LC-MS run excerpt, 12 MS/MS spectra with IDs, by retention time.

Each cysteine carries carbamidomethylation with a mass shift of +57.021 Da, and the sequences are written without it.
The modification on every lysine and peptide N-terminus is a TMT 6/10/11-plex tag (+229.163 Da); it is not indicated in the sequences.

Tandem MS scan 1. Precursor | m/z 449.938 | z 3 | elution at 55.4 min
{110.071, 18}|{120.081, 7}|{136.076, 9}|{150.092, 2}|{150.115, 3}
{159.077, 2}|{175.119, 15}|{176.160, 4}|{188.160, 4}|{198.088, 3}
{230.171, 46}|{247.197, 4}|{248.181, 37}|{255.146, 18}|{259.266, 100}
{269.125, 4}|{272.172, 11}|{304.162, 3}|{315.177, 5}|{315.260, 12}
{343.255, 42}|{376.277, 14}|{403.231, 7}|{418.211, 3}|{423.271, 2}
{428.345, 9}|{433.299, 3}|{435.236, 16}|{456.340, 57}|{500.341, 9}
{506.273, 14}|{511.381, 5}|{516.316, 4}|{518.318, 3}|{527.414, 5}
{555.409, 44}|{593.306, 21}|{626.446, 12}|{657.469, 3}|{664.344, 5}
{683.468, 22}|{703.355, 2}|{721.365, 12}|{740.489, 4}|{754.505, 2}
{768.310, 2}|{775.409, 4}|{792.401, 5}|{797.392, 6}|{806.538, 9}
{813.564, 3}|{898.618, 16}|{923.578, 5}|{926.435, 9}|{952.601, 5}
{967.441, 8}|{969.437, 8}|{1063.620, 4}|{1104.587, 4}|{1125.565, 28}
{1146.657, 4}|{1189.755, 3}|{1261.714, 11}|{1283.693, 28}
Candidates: {"LIVAGASAYPR at M+1": "99%"}
PTMs: only the fixed ones
Residues whose order the peaks leave open: none
Peaks accounted for: 175.119 = y1; 272.172 = y2; 435.236 = y3; 506.273 = y4; 593.306 = y5; 664.344 = y6; 721.365 = y7; 792.401 = y8; 343.255 = b1; 456.340 = b2; 555.409 = b3; 626.446 = b4; 683.468 = b5; 754.505 = b6; 255.146 = y2-NH3; 418.211 = y3-NH3; 703.355 = y7-H2O; 315.260 = a1; 428.345 = a2; 527.414 = a3; 159.077 = AS internal; 136.076 = Imm-Y; 230.171 = intact tag

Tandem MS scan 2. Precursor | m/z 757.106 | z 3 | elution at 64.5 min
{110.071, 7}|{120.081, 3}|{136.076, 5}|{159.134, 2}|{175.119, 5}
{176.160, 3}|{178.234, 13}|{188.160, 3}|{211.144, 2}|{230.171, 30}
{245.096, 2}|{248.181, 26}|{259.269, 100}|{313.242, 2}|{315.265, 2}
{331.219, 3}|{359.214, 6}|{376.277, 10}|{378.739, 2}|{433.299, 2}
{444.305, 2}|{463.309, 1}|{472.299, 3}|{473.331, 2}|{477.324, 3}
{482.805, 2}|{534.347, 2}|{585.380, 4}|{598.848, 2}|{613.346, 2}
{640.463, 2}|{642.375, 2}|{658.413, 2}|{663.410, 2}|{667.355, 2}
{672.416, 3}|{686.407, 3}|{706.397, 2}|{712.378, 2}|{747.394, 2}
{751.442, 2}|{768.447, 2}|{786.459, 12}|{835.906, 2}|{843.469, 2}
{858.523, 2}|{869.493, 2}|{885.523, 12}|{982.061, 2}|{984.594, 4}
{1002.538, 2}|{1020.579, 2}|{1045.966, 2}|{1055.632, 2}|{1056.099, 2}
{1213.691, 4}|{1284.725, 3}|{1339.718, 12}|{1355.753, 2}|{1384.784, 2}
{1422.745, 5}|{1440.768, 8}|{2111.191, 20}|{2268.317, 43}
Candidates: {"EIISNVVASQIESHKR at M+1": "99%"}
PTMs: only the fixed ones
Residues whose order the peaks leave open: S9-E12, S13-K15
Peaks accounted for: 175.119 = y1; 378.739 = y4²⁺; 1213.691 = y8; 1284.725 = y9; 359.214 = b1; 472.299 = b2; 585.380 = b3; 672.416 = b4; 786.459 = b5; 885.523 = b6; 984.594 = b7; 1055.632 = b8; 768.447 = b5-H2O; 331.219 = a1; 444.305 = a2; 2268.317 = p; 110.071 = Imm-H; 230.171 = intact tag

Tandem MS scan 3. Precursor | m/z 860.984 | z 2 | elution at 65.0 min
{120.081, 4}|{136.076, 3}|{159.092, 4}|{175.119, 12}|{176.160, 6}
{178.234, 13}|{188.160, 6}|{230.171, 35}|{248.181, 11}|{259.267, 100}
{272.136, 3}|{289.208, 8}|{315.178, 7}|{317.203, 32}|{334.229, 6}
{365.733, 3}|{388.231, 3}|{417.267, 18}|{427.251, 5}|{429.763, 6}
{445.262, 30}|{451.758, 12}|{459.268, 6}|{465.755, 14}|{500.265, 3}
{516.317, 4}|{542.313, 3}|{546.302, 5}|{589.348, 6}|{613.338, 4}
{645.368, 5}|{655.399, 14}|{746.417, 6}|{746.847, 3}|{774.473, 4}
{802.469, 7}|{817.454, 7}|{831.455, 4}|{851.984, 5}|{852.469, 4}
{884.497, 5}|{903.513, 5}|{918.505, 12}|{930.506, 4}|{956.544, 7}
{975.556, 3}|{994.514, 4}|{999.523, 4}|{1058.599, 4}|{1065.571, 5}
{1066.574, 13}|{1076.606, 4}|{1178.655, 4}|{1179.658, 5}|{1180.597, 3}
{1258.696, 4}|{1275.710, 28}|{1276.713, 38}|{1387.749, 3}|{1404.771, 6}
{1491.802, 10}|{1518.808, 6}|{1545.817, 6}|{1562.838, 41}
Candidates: {"SQPLFTATVSAVGGR at M+1": "99%"}
PTMs: only the fixed ones
Residues whose order the peaks leave open: V12-G14
Peaks accounted for: 175.119 = y1; 388.231 = y4; 459.268 = y5; 546.302 = y6; 645.368 = y7; 746.417 = y8; 817.454 = y9; 918.505 = y10; 1065.571 = y11; 1178.655 = y12; 1275.710 = y13; 317.203 = b1; 445.262 = b2; 542.313 = b3; 655.399 = b4; 802.469 = b5; 903.513 = b6; 272.136 = y3-NH3; 427.251 = b2-H2O; 956.544 = b7-H2O; 289.208 = a1; 417.267 = a2; 774.473 = a5; 120.081 = Imm-F; 230.171 = intact tag; 1066.574 = y11 iso1; 1179.658 = y12 iso1; 1276.713 = y13 iso1

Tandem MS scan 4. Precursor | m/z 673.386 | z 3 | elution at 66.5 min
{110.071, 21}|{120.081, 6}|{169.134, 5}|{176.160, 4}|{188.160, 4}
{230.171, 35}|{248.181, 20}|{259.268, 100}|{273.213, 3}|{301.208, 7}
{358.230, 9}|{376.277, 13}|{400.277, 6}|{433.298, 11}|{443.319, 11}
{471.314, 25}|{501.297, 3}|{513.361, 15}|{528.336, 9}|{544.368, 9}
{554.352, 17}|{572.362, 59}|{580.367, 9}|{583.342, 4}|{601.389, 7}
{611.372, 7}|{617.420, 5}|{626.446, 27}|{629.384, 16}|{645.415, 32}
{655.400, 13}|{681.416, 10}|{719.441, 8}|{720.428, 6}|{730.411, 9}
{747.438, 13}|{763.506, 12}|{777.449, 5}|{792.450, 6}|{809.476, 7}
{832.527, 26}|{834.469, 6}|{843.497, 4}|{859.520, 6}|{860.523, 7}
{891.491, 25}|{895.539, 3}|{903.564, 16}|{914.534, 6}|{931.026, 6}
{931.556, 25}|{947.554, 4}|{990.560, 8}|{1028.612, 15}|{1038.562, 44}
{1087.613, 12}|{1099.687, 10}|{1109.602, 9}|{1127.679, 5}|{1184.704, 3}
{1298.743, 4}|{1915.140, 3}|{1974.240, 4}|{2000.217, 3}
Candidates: {"GILLHCDAVQTFGK at M+1": "99%"}
PTMs: only the fixed ones
Residues whose order the peaks leave open: G1-I2, C6-D7
Peaks accounted for: 376.277 = y1; 433.298 = y2; 580.367 = y3; 681.416 = y4; 809.476 = y5; 400.277 = b2; 513.361 = b3; 626.446 = b4; 763.506 = b5; 1038.562 = b7; 1109.602 = b8; 792.450 = y5-NH3; 110.071 = Imm-H; 120.081 = Imm-F; 230.171 = intact tag

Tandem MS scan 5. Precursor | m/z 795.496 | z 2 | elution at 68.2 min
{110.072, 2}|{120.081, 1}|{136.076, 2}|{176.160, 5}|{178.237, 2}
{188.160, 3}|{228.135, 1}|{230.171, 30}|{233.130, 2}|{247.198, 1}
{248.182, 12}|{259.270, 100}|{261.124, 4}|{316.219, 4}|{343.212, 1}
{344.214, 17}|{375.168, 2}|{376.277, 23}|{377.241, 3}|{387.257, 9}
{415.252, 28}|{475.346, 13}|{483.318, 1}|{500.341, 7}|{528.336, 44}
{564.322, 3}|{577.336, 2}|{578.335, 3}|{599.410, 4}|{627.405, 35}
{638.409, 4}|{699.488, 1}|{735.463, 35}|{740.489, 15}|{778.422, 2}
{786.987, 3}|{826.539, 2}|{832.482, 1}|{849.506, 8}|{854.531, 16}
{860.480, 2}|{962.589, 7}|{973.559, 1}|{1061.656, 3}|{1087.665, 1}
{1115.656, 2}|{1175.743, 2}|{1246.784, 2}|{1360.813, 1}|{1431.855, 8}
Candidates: {"NALVLNPYVK at M+1": "99%"}
PTMs: only the fixed ones
Residues whose order the peaks leave open: none
Peaks accounted for: 376.277 = y1; 475.346 = y2; 638.409 = y3; 735.463 = y4; 849.506 = y5; 962.589 = y6; 1061.656 = y7; 344.214 = b1; 415.252 = b2; 528.336 = b3; 627.405 = b4; 740.489 = b5; 854.531 = b6; 832.482 = y5-NH3; 316.219 = a1; 387.257 = a2; 500.341 = a3; 599.410 = a4; 826.539 = a6; 228.135 = LN internal; 233.130 = PY-CO internal; 261.124 = PY internal; 375.168 = NPY internal; 136.076 = Imm-Y; 230.171 = intact tag

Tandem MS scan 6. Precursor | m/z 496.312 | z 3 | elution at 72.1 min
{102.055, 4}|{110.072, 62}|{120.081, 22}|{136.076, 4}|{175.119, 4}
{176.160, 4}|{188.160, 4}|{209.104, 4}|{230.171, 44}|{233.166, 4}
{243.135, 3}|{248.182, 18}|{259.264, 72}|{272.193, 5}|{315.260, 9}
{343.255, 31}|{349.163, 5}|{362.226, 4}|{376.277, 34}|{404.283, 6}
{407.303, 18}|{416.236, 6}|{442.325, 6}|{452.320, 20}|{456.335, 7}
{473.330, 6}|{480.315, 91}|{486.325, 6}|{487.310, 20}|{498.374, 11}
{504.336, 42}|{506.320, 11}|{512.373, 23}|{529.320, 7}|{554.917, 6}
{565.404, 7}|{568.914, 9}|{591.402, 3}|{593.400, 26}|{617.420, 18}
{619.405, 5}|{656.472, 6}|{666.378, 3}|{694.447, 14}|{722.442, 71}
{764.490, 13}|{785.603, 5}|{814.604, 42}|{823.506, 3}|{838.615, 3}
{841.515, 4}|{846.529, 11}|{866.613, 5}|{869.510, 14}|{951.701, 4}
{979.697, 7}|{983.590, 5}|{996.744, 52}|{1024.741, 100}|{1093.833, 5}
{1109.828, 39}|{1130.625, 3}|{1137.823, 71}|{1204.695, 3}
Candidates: {"LHLEFLQK at M+1": "99%"}
PTMs: only the fixed ones
Residues whose order the peaks leave open: none
Peaks accounted for: 376.277 = y1; 504.336 = y2; 617.420 = y3; 764.490 = y4; 343.255 = b1; 480.315 = b2; 593.400 = b3; 722.442 = b4; 869.510 = b5; 486.325 = y2-H2O; 487.310 = y2-NH3; 315.260 = a1; 452.320 = a2; 565.404 = a3; 694.447 = a4; 841.515 = a5; 243.135 = LE internal; 102.055 = Imm-E; 110.072 = Imm-H; 120.081 = Imm-F; 230.171 = intact tag

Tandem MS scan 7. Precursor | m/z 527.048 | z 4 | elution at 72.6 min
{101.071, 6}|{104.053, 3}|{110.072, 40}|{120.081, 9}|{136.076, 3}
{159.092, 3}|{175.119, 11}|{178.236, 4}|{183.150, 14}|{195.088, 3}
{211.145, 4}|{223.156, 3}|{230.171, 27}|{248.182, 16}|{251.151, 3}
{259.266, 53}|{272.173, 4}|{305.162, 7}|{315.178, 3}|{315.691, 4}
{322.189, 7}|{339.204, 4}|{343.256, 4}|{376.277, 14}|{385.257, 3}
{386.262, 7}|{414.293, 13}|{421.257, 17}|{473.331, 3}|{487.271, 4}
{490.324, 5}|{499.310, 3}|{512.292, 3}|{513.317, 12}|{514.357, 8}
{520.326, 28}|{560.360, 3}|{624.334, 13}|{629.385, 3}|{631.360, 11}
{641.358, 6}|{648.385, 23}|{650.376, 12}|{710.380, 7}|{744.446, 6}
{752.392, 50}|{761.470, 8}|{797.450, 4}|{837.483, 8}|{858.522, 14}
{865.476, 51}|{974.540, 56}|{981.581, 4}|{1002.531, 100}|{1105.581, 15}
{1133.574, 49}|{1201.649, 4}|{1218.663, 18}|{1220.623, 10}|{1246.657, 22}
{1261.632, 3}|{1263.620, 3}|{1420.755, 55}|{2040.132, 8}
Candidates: {"EQHQIHMIPLQVVFR at M+1": "99%"}
PTMs: only the fixed ones
Residues whose order the peaks leave open: E1-Q2
Peaks accounted for: 175.119 = y1; 322.189 = y2; 421.257 = y3; 520.326 = y4; 648.385 = y5; 761.470 = y6; 858.522 = y7; 487.271 = b2; 624.334 = b3; 752.392 = b4; 865.476 = b5; 1002.531 = b6; 1133.574 = b7; 1246.657 = b8; 305.162 = y2-NH3; 631.360 = y5-NH3; 744.446 = y6-NH3; 837.483 = a5; 974.540 = a6; 1105.581 = a7; 1218.663 = a8; 183.150 = IP-CO internal; 211.145 = IP internal; 223.156 = IH-CO internal; 251.151 = IH internal; 339.204 = PLQ internal; 101.071 = Imm-Q; 104.053 = Imm-M; 110.072 = Imm-H; 120.081 = Imm-F; 230.171 = intact tag

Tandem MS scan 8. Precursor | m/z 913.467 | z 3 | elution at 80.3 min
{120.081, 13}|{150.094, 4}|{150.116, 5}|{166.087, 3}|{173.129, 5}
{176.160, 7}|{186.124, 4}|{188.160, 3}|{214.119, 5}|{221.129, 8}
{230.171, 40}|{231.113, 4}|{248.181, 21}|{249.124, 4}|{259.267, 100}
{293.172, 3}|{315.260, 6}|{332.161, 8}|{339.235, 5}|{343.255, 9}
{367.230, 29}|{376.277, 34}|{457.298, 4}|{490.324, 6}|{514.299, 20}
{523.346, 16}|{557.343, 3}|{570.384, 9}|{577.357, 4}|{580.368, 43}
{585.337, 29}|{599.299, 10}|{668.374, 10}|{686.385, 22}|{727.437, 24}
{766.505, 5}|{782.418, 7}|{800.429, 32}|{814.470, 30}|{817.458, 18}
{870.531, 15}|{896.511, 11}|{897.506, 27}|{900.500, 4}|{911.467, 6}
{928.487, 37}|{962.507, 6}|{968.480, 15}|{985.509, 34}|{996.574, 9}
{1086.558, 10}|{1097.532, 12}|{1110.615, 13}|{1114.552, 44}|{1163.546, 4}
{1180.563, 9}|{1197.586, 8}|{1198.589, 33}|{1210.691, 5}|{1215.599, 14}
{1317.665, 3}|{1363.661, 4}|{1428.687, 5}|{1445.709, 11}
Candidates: {"HFATNQGETFTVNVM[Oxidation]SFGFK at M+2": "95%"}
PTMs: oxidation on M15
Residues whose order the peaks leave open: F10-M15
Peaks accounted for: 376.277 = y1; 523.346 = y2; 580.368 = y3; 727.437 = y4; 814.470 = y5; 367.230 = b1; 514.299 = b2; 585.337 = b3; 293.172 = b3²⁺; 686.385 = b4; 800.429 = b5; 928.487 = b6; 985.509 = b7; 1114.552 = b8; 1215.599 = b9; 897.506 = y6-CH4SO; 996.574 = y7-CH4SO; 1110.615 = y8-CH4SO; 668.374 = b4-H2O; 782.418 = b5-H2O; 911.467 = b6-NH3; 968.480 = b7-NH3; 1097.532 = b8-NH3; 1197.586 = b9-H2O; 599.299 = b9-H2O²⁺; 1445.709 = b11-H2O; 339.235 = a1; 557.343 = a3; 1086.558 = a8; 186.124 = VN-CO internal; 214.119 = VN internal; 221.129 = TF-CO internal; 231.113 = TF-H2O internal; 249.124 = TF internal; 120.081 = Imm-F; 230.171 = intact tag; 1198.589 = b9-H2O iso1

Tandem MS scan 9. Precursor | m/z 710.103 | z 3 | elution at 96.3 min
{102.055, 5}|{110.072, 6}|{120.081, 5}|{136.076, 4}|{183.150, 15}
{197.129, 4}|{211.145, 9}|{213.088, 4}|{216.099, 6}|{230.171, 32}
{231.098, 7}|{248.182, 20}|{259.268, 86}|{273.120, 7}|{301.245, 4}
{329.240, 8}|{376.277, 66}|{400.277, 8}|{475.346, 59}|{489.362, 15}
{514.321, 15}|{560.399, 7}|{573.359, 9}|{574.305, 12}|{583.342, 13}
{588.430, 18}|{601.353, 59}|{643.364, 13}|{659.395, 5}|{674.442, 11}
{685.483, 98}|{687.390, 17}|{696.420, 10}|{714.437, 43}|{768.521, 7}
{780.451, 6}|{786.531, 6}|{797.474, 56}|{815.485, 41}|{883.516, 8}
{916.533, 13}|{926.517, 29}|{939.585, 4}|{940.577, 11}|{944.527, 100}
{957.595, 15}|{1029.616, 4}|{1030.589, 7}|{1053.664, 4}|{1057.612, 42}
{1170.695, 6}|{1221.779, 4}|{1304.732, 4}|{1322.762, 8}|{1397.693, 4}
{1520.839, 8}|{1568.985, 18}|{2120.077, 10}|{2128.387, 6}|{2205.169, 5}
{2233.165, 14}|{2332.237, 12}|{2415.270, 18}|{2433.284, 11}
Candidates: {"VANSITELIGNTPIVK at M+1": "99%"}
PTMs: only the fixed ones
Residues whose order the peaks leave open: G10-N11
Peaks accounted for: 376.277 = y1; 475.346 = y2; 588.430 = y3; 685.483 = y4; 786.531 = y5; 957.595 = y7; 329.240 = b1; 400.277 = b2; 514.321 = b3; 601.353 = b4; 714.437 = b5; 815.485 = b6; 944.527 = b7; 1057.612 = b8; 1170.695 = b9; 768.521 = y5-H2O; 939.585 = y7-H2O; 940.577 = y7-NH3; 1053.664 = y8-NH3; 583.342 = b4-H2O; 696.420 = b5-H2O; 797.474 = b6-H2O; 926.517 = b7-H2O; 301.245 = a1; 573.359 = a4; 916.533 = a7; 1029.616 = a8; 183.150 = PI-CO internal; 211.145 = PI internal; 213.088 = TE-H2O internal; 216.099 = NT internal; 231.098 = TE internal; 273.120 = ANS internal; 102.055 = Imm-E; 230.171 = intact tag

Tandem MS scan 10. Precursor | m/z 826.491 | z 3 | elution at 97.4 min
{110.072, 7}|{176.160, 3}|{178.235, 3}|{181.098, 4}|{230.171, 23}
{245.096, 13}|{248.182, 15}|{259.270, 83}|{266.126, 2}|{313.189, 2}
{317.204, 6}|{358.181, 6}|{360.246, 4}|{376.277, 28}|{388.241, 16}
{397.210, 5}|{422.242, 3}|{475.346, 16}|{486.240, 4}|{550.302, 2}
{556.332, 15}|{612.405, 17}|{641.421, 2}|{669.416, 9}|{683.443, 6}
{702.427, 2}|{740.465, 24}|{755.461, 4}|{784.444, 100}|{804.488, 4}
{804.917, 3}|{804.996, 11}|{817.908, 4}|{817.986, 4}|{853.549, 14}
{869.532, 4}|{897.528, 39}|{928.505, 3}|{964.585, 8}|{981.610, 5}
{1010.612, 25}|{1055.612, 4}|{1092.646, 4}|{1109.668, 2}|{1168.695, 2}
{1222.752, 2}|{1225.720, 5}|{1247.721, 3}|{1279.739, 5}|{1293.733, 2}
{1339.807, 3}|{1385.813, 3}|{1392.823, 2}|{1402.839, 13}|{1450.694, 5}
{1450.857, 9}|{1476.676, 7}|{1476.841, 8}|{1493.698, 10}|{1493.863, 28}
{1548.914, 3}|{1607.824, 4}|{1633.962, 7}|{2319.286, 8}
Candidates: {"SAPALDIIPM[Oxidation]LQQLGAHVK at M+1": "85%"}
PTMs: oxidation on M10
Residues whose order the peaks leave open: P3-A4, P9-M10
Peaks accounted for: 376.277 = y1; 475.346 = y2; 612.405 = y3; 683.443 = y4; 740.465 = y5; 853.549 = y6; 981.610 = y7; 1109.668 = y8; 1222.752 = y9; 317.204 = b1; 388.241 = b2; 556.332 = b4; 669.416 = b5; 784.444 = b6; 897.528 = b7; 1010.612 = b8; 964.585 = y7-NH3; 1092.646 = y8-NH3; 1402.839 = y11-CH4SO; 360.246 = a2; 641.421 = a5; 869.532 = a7; 245.096 = PM[Oxidation] internal; 266.126 = GAH internal; 358.181 = IPM[Oxidation] internal; 397.210 = PALD internal; 486.240 = PM[Oxidation]LQ internal; 110.072 = Imm-H; 230.171 = intact tag

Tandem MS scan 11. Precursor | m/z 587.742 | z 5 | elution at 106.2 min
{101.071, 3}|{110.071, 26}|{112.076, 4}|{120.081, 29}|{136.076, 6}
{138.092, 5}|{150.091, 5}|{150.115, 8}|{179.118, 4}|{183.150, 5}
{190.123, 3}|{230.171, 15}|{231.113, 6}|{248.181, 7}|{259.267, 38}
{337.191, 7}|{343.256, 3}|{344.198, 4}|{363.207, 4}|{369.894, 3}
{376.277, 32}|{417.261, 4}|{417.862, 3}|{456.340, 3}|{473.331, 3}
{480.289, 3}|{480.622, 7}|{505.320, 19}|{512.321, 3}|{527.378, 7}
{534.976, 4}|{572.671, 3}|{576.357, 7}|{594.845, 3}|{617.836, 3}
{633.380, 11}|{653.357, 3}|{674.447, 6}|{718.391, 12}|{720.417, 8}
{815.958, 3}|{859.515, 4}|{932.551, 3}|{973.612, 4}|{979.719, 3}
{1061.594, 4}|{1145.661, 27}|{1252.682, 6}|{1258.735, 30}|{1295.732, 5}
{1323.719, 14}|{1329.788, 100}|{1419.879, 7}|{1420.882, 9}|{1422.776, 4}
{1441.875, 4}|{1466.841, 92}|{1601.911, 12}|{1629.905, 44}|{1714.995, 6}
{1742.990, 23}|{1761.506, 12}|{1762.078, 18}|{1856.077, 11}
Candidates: {"KAGSIDDLAHYIIPLFSGAEK at M+2": "99%"}
PTMs: only the fixed ones
Residues whose order the peaks leave open: K1-D7, P14-F16
Peaks accounted for: 376.277 = y1; 505.320 = y2; 576.357 = y3; 633.380 = y4; 720.417 = y5; 1145.661 = b7; 1258.735 = b8; 1329.788 = b9; 1466.841 = b10; 1629.905 = b11; 1742.990 = b12; 1856.077 = b13; 1601.911 = a11; 1714.995 = a12; 110.071 = Imm-H; 120.081 = Imm-F; 136.076 = Imm-Y; 230.171 = intact tag

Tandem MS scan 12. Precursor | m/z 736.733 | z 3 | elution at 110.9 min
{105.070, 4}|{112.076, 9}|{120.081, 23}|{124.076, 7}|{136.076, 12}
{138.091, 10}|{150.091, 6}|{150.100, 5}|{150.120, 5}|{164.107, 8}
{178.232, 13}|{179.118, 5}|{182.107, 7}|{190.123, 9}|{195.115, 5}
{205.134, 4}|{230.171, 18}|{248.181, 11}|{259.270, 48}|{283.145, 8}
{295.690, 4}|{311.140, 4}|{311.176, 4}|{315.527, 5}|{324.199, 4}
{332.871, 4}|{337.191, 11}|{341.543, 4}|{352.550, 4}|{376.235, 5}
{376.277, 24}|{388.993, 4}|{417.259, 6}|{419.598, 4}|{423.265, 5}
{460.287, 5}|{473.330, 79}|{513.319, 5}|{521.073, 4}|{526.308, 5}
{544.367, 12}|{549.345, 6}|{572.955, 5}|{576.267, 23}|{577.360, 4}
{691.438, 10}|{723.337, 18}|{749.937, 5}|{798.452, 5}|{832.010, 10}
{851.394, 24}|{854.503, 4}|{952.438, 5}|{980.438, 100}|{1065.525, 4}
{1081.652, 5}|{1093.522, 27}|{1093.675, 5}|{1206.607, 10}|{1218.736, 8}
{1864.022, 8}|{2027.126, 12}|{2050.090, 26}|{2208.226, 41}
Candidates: {"EGCFQEIIFYFAPK at M+1": "90%"}
PTMs: only the fixed ones
Residues whose order the peaks leave open: E1-C3
Peaks accounted for: 376.277 = y1; 473.330 = y2; 544.367 = y3; 691.438 = y4; 854.503 = y5; 576.267 = b3; 723.337 = b4; 851.394 = b5; 980.438 = b6; 1093.522 = b7; 1206.607 = b8; 952.438 = a6; 1065.525 = a7; 283.145 = FY-CO internal; 311.140 = FY internal; 120.081 = Imm-F; 136.076 = Imm-Y; 230.171 = intact tag

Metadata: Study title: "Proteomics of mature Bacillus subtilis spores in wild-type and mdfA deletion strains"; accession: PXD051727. The sample under study is from Bacillus subtilis PY79. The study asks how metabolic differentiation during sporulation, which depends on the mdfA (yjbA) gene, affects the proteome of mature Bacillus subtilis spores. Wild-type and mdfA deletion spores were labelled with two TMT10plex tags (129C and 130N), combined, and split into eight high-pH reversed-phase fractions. Recorded for this sample: strain: PY79; material: mature spores; extract: high pH reversed-phase peptide fraction; fraction: 7. Proteolysis: trypsin. Acquired on Orbitrap Fusion.